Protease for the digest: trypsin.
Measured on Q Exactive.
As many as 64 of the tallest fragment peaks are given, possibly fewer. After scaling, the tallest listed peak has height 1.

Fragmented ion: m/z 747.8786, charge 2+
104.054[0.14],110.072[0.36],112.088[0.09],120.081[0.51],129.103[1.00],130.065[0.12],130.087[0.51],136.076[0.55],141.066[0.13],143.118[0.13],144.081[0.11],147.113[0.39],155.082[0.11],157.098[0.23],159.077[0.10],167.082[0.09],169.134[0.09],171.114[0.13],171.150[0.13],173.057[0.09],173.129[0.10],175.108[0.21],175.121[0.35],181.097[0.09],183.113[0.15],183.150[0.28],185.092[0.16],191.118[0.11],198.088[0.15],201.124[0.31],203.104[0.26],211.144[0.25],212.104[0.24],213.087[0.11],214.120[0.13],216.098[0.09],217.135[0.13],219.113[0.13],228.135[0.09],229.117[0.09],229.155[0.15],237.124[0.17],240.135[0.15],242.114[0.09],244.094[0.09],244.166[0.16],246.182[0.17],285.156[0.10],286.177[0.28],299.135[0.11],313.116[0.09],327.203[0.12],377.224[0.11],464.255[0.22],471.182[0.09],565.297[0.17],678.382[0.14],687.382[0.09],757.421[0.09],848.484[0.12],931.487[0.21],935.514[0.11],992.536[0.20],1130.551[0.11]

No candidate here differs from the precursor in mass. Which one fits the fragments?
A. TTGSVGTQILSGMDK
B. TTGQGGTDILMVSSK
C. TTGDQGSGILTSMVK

Answer: C, TTGDQGSGILTSMVK.

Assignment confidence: 0.99
Peaks accounted for:
| m/z | ion |
|---|---|
| 147.113 | y1 |
| 246.182 | y2 |
| 377.224 | y3 |
| 464.255 | y4 |
| 565.297 | y5 |
| 678.382 | y6 |
| 848.484 | y8 |
| 935.514 | y9 |
| 992.536 | y10 |
| 203.104 | b2 |
| 129.103 | y1-H2O |
| 130.087 | y1-NH3 |
| 229.155 | y2-NH3 |
| 185.092 | b2-H2O |
| 242.114 | b3-H2O |
| 175.108 | a2 |
| 104.054 | imm(M) |